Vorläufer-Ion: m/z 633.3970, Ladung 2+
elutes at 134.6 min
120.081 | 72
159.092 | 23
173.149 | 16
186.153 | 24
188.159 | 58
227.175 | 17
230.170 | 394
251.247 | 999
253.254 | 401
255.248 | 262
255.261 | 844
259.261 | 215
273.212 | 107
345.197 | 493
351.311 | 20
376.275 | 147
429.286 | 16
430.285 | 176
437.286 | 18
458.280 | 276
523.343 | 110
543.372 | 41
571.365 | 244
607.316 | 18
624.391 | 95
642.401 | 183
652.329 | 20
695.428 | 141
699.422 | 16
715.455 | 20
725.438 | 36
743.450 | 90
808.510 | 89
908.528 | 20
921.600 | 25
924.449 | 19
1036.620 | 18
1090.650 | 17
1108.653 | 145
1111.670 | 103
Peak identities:
| m/z | ion |
|---|---|
| 376.275 | y1 +K(tmt) |
| 523.343 | y2 +F |
| 624.391 | y3 +T |
| 695.428 | y4 +A |
| 808.510 | y5 +L |
| 921.600 | y6 +I |
| 345.197 | b1 +(tmt)-D |
| 458.280 | b2 +I |
| 571.365 | b3 +L |
| 642.401 | b4 +A |
| 743.450 | b5 +T |
| 725.438 | b5-H2O |
| 430.285 | a2 |
| 543.372 | a3 |
| 715.455 | a5 |
| 120.081 | imm(F) |
| 230.170 | cleaved tag |
Rank 1: (tmt)-DILATFK(tmt), probability 0.99
Modifications: a TMT 6/10/11-plex tag on the N-terminus and a TMT 6/10/11-plex tag on K7 | Elemental formula: C54[13C]8H102N10[15N]2O15 | Monoisotopic mass: 1264.7797 Da | Precursor mass error: -0.2 ppm | Bonds covered: 6 of 6 | Protein match: EF-hand domain-containing protein (MGAL_10B006061, A0A8B6FWZ8) | Neutral mass: 1264.779 Da

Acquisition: Organism: Mytilus galloprovincialis. Sample conditions: run type: fraction series; material: hemocytes; tmt mix: 5 control and 5 Vibrio splendidus infected pools; fraction: high pH fraction 7. Proteolysis was carried out with trypsin. These spectra were measured on LTQ Orbitrap Elite.